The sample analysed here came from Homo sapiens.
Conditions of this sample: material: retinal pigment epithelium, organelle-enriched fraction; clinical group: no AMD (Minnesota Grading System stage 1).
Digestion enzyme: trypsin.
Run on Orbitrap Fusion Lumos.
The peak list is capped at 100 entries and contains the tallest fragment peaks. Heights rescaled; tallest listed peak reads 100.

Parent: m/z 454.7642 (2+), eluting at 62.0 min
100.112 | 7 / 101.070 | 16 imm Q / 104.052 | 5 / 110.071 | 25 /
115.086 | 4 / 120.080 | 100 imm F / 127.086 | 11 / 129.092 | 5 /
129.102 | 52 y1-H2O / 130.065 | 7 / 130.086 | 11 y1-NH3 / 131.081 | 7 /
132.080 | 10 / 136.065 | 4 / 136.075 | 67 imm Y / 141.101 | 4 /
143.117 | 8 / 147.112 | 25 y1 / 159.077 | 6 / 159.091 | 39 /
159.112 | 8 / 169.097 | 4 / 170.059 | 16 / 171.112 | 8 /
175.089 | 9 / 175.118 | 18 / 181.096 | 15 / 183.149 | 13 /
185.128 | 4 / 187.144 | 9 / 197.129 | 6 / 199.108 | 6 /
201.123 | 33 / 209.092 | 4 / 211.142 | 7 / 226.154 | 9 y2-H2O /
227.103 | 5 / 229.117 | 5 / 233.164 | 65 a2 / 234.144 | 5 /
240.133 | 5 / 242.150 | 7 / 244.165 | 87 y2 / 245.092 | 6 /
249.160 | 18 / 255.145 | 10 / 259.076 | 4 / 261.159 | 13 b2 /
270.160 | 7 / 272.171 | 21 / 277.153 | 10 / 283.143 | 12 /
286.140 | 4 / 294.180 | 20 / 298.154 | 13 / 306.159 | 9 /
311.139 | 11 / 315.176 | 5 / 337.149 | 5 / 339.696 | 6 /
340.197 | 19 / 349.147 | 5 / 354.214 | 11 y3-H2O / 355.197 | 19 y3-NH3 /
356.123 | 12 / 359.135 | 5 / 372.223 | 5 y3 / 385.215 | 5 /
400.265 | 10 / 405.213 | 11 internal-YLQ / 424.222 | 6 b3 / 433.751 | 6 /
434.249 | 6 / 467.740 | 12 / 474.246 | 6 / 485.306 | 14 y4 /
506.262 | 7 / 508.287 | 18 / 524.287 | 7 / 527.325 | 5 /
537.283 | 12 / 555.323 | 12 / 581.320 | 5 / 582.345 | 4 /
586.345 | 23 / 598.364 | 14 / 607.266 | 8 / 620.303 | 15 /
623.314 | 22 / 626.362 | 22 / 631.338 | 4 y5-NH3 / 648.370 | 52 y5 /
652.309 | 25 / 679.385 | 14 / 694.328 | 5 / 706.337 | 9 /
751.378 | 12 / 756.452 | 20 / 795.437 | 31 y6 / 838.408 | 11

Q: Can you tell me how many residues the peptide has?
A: Peptide length = 7 residues.

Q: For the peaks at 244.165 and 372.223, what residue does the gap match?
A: The peaks are 128.058 apart, matching glutamine (Q) with residue mass 128.059.

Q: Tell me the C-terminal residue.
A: K, lysine.

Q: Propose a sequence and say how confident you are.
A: LFYLQPK
Match confidence: 99%
Probably mixed in: ASVDGWFK [z=2] - b2 159.077, y2 294.180, y4 537.283, y5 652.309, y6 751.378, y7 838.408